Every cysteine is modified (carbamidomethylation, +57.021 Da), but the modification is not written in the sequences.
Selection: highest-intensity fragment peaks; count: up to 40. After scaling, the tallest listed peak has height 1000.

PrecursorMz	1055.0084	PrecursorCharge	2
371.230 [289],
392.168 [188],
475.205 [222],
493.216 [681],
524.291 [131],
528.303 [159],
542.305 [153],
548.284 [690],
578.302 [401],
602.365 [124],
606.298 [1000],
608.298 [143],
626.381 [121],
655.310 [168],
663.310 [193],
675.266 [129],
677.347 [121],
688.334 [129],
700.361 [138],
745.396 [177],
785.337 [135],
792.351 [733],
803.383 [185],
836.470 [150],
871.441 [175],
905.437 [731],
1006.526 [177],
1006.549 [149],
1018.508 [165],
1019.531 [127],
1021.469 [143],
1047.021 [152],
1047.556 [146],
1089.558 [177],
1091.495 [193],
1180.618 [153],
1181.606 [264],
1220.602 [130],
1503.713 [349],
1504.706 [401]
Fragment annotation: 606.298: b5; 792.351: y6; 905.437: y7; 548.284: y4; 493.216: b4; 578.302: a5; 1504.706: y13 13C; 1503.713: y13; 475.205: b4-H2O; 663.310: y5; 1091.495: b10; 392.168: internal LMM[Oxidation]; 1089.558: y9; 542.305: b5-CH4SO; 1220.602: y10
Putative peptide: TLMM[Oxidation]LPADMALIEDPEFR, 70% / TLM[Oxidation]MLPADMALIEDPEFR, 25%
These differ only in where the modification sits.
Measured neutral mass: 2108.002 Da

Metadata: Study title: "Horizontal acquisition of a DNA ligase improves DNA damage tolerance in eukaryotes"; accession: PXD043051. Sampled organism(s): Adineta vaga. The sample: material: whole animal soluble protein extract. The peptides result from digestion with trypsin. The instrument used was timsTOF Pro.